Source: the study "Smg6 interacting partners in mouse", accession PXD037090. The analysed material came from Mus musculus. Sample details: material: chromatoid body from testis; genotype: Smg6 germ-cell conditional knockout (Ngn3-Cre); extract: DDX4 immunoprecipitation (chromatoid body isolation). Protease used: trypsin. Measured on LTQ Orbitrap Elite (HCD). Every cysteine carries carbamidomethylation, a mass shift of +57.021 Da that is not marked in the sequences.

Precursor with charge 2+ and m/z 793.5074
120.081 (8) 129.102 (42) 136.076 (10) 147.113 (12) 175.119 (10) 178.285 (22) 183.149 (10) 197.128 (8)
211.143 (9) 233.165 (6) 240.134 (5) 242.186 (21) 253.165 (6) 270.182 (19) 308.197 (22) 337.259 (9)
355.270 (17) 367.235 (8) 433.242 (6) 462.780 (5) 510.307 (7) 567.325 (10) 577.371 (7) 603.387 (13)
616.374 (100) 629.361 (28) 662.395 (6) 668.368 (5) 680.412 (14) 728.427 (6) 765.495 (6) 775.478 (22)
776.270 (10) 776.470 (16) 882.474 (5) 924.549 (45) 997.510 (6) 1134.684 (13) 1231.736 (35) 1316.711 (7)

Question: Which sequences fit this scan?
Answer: LKLPPIPVVPVSAQK - 99%

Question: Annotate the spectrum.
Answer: 147.113 [y1] | 433.242 [y4] | 629.361 [y6] | 728.427 [y7] | 924.549 [y9] | 462.780 [y9++] | 1134.684 [y11] | 1231.736 [y12] | 616.374 [y12++] | 242.186 [b2] | 355.270 [b3] | 129.102 [y1-H2O] | 337.259 [b3-H2O] | 183.149 [internal-LP-CO] | 197.128 [internal-PV] | 211.143 [internal-LP] | 308.197 [internal-LPP] | 603.387 [internal-PPIPVV]